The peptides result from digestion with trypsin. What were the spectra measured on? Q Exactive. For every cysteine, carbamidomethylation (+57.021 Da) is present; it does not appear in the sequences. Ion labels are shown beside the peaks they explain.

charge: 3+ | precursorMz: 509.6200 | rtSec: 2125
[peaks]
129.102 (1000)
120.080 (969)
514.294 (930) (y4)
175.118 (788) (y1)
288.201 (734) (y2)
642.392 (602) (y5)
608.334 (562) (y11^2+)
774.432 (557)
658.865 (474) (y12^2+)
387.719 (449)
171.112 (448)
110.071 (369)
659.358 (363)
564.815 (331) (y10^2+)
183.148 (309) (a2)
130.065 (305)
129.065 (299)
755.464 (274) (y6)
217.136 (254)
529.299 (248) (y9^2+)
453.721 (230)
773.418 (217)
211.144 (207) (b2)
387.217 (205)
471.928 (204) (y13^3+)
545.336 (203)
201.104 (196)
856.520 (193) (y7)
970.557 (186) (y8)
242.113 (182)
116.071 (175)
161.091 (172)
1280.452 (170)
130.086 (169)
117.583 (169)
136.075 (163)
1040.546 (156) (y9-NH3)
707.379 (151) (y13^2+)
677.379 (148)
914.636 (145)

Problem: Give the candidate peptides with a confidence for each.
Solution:
  LPTSASNTIKPEIR, 99%